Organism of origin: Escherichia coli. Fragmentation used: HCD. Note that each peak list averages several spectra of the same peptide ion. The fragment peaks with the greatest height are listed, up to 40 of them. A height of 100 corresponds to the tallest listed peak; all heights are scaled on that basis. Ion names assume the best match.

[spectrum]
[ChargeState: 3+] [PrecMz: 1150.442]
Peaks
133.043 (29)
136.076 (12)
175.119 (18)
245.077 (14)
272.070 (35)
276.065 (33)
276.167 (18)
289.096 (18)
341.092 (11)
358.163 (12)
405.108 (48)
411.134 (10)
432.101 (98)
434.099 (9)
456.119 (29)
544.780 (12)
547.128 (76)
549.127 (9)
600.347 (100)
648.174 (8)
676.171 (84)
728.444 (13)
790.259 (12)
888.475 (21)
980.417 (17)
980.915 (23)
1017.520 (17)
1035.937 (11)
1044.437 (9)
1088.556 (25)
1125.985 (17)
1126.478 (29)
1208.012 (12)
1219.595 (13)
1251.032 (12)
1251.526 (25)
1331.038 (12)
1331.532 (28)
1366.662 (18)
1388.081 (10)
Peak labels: C(cam) immonium = 133.04 | Y immonium = 136.08 | y1 = 175.12 | int(DE) = 245.08 | b2 = 272.07 | int(C(+57.02)D) = 276.07 | y2 = 276.17 | int(QC(+57.02)) = 289.10 | int(DEL) = 358.16 | int(C(+57.02)DE) = 405.11 | int(C(+57.02)SY) = 411.13 | b3 = 432.10 | y9^2+ = 544.78 | b4 = 547.13 | y5 = 600.35 | a5 = 648.17 | b5 = 676.17 | y6 = 728.44 | y7 = 888.48 | y16^2+ = 980.42 | y16^2+ isotope = 980.92 | y8 = 1017.52 | y17-NH3^2+ = 1035.94 | y17^2+ = 1044.44 | y9 = 1088.56 | y18^2+ = 1125.99 | y18^2+ isotope = 1126.48 | y10 = 1219.60 | y20^2+ = 1251.03 | y20^2+ isotope = 1251.53 | y21^2+ = 1331.04 | y21^2+ isotope = 1331.53 | y11 = 1366.66
Candidate: C(+39.99)QC(+57.02)DELC(+57.02)SYYQSC(+57.02)C(+57.02)ADFMAEC(+57.02)KPQVTR
ID confidence: 0.99
Theoretical neutral mass: 3448.3055 Da
Bonds covered: 18 of 26
Stretches of unproven order: C1-Q2, S8-Y9, S12-D16, P23-V25